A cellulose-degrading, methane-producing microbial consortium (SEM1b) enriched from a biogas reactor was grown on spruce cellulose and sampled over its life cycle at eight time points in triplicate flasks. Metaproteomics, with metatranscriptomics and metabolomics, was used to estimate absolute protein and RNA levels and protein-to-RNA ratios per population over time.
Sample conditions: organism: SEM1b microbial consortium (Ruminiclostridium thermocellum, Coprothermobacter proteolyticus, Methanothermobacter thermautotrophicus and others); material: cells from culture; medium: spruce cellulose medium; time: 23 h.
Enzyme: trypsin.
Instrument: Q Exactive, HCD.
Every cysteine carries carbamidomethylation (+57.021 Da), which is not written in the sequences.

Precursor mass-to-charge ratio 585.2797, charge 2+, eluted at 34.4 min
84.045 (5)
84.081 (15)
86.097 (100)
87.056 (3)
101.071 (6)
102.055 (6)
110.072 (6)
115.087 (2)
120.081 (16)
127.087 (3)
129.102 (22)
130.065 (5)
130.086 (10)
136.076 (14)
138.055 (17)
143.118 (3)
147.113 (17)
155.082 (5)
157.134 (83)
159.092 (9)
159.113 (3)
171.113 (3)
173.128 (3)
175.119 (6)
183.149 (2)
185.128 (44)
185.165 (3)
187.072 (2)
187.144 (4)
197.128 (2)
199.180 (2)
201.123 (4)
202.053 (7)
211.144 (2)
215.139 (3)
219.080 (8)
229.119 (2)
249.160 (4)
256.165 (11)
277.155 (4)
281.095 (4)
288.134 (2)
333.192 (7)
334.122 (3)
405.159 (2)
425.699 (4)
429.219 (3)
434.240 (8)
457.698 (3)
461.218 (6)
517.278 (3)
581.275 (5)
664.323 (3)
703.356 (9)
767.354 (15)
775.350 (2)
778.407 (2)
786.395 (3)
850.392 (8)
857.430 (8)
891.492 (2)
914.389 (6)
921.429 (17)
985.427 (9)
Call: ALAM(ox)WM(ox)TWK
Assignment confidence: almost certain
Alternatives: none in contention
PTMs: oxidation on M4 and oxidation on M6; Precursor mass error: +3.4 ppm; Share of listed intensity explained: 70%; From protein: Glutamate dehydrogenase (gdhA, L7VIT7); Position in protein: 87-95; Taxon: Thermoclostridium stercorarium; Observed mass: 1168.545 Da; Stretches of unproven order: A1-L2
Annotation:
84.08: imm(K-NH3)
86.10: imm(L/I)
129.10: y(1)-H2O
130.09: y(1)-NH3
147.11: y(1)
157.13: a(2)
159.09: imm(W)
185.13: b(2)
219.08: internal AM(ox)
256.17: b(3)
288.13: internal TW
333.19: y(2)
334.12: internal M(ox)W
405.16: internal AM(ox)W
425.70: y(6)-CH4SO++
434.24: y(3)
457.70: y(6)++
517.28: y(4)-CH4SO
581.28: y(4)
703.36: y(5)-CH4SO
767.35: y(5)
850.39: y(6)-CH4SO
914.39: y(6)
921.43: y(7)-CH4SO
985.43: y(7)